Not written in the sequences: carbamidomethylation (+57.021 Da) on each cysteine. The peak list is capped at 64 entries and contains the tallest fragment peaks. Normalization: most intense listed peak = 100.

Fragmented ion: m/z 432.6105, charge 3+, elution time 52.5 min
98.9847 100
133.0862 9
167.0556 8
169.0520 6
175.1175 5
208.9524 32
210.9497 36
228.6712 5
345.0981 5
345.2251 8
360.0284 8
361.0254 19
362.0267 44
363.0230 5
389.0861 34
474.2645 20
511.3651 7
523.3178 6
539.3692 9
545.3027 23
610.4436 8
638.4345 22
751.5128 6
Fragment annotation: {"y1 +R": 175.1175, "y3 +IG": 345.2251, "y4 +E": 474.2645, "y5 +A": 545.3027, "b5": 539.3692, "b6 +V": 638.4345, "b7 +L": 751.5128}
Sequence: VRLGLVLAEIGR, probability 0.99
Chemical formula: C58H106N18O15
Organism: Caulobacter vibrioides
Order not fixed by the main ion series: V1-L5, I10-G11

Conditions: Sample organism: Caulobacter vibrioides. Conditions of this sample: strain: NA1000 derivative; material: cells; extract: anti-FLAG co-immunoprecipitation after formaldehyde crosslinking. enzyme=trypsin. The instrument was Q Exactive Plus, and the fragmentation method was HCD.